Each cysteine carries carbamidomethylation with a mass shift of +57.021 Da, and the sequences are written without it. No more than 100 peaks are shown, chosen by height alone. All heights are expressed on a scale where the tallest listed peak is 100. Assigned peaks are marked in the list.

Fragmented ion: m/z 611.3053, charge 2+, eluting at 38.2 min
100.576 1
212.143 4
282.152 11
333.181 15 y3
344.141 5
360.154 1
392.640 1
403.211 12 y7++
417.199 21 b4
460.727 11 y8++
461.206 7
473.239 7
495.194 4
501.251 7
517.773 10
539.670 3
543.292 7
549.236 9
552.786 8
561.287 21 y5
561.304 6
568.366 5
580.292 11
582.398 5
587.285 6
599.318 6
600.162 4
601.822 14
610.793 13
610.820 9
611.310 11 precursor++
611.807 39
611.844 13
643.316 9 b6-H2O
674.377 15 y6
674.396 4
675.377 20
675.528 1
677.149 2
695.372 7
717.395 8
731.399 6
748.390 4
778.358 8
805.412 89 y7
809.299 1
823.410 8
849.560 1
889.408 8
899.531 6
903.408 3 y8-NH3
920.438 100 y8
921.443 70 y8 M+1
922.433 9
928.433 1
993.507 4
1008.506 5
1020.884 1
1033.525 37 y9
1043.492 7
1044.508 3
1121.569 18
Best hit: TSLDMLDLDAK - 99%
Modified residues: none
Molecular formula: C51H88N12O20S
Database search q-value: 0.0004
Source protein: Uncharacterized protein (CHLRE_10g424550v5, A8ICA5)
Residues: 202-212
Species: Chlamydomonas reinhardtii
Stretches of unproven order: T1-S2, D7-L8, D9-K11

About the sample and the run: The sample derives from Chlamydomonas reinhardtii. Sample details: material: purified mitochondria; extract: immunoprecipitation eluate. Digestion enzyme: trypsin. Tandem mass spectra were obtained on Q Exactive.